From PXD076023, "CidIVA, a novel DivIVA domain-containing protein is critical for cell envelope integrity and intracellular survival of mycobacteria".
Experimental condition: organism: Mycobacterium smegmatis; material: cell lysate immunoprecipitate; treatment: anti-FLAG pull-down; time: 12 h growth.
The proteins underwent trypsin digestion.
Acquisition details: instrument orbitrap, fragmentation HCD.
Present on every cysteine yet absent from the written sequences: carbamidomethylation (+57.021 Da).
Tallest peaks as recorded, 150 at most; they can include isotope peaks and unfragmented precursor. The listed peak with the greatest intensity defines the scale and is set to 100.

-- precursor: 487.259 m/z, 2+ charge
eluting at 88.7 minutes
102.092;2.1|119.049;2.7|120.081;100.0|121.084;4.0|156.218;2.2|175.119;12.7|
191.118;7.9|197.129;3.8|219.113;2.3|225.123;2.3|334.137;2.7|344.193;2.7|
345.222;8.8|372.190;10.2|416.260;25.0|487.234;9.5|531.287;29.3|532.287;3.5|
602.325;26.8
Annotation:
- y1 +R, 175.119
- y3 +GI, 345.222
- y4 +A, 416.260
- y5 +D, 531.287
- y6 +A, 602.325
- b2 +(pyro)-QL, 225.123
- b3 +F, 372.190
- a2, 197.129
- a3, 344.193
- FA-CO internal, 191.118
- FA internal, 219.113
- FAD internal, 334.137
- immonium F, 120.081
- immonium F isotope, 121.084
- y5 isotope, 532.287
Potential peptides:
- (pyro)-QLFADAGIR	99%
Chemical formula: C44H68N12O13
Intensity explained: 94%
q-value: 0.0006
Order not shown by the fragments: Q1-L2, G7-I8